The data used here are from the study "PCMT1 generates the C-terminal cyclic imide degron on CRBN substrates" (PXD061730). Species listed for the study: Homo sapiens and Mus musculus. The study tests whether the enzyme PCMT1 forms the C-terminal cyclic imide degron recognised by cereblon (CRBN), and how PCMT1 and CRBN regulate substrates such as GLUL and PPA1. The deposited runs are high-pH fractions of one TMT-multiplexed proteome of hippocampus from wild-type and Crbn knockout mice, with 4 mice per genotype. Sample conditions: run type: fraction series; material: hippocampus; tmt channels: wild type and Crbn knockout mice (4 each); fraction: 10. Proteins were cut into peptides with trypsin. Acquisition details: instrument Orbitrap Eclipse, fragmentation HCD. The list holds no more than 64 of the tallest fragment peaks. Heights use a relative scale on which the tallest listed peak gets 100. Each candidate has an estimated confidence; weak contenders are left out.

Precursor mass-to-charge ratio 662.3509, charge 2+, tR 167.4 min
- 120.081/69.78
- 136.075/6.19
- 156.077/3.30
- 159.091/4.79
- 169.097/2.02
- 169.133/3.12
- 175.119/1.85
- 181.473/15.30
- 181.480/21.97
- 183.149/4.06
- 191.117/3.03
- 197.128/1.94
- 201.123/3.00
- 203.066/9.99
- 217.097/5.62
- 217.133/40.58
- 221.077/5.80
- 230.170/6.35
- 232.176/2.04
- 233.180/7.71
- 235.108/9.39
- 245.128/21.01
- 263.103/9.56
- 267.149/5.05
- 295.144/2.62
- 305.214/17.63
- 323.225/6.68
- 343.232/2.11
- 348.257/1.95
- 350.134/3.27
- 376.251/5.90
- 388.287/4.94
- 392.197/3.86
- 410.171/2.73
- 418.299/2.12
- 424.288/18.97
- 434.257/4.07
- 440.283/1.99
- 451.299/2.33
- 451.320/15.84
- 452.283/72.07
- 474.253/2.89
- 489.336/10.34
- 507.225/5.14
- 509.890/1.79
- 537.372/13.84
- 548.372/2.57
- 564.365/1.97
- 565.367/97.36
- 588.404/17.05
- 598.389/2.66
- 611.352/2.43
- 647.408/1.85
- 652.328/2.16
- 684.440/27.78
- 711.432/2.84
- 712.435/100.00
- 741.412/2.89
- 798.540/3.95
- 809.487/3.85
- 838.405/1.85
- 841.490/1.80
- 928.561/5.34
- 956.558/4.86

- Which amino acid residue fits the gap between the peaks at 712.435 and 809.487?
  The step is 97.052; proline (P) has residue mass 97.053 and matches it.

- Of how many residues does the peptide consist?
  8 residues long.

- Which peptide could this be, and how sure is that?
  [TMTpro]-FLFPFFDS, probability 98%

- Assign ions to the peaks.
    712.435 b3
  565.367 b2
  452.283 b1
  120.081 Imm-F
  217.133 int. FP-CO
  684.440 a3
  245.128 int. FP
  424.288 a1
  305.214 whole tag
  537.372 a2
  203.066 y2-H2O
  263.103 int. FD
  235.108 int. FD-CO
  221.077 y2
  928.561 a5
  507.225 int. PFFD
  267.149 int. FF-CO
  956.558 b5
  392.197 int. FPF
  809.487 b4
  350.134 y3-H2O
  410.171 int. FFD
  295.144 int. FF

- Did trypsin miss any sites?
  None present.

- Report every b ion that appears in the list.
  b1, b2, b3, b4 and b5.